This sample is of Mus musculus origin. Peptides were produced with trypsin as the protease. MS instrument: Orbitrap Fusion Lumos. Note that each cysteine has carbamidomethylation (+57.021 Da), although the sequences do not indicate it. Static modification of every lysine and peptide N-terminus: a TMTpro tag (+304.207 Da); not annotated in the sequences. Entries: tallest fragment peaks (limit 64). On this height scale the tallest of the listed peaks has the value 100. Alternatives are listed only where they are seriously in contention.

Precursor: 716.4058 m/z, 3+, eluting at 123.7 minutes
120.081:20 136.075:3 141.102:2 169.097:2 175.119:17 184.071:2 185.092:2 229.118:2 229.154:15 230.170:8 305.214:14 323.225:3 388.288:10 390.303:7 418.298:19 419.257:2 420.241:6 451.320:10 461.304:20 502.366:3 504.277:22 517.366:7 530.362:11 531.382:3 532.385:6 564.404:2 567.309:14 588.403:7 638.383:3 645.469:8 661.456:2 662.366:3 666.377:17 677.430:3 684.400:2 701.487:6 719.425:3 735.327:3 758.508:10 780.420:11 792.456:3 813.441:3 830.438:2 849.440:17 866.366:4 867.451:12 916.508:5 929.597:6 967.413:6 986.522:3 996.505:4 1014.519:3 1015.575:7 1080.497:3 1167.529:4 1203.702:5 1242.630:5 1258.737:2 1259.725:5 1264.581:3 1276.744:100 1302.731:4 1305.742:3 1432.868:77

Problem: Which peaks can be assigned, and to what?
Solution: 229.154 (y2 +PL), 661.456 (y3 +K), 758.508 (y4 +P), 684.400 (y9^2), 420.241 (b1 +D), 567.309 (b2 +F), 666.377 (b3 +V), 780.420 (b4 +N), 867.451 (b5 +S), 1014.519 (b6 +F), 1242.630 (b8 +ID), 849.440 (b5-18), 996.505 (b6-18), 638.383 (a3), 986.522 (a6), 677.430 (internal FPK), 792.456 (internal DFPK), 120.081 (F immonium), 305.214 (tag ion)

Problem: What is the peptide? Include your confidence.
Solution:
- DFVNSFIDFPKPL [high]

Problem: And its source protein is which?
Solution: Enoyl-CoA delta isomerase 2 (Eci2, Q9WUR2), residues 223 to 235.

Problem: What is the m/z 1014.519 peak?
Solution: m/z 1014.519 is assigned as b6, that is, the first 6 residues (DFVNSF), charge 1+.

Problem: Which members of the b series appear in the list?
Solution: b1, b2, b3, b4, b5, b6 and b8.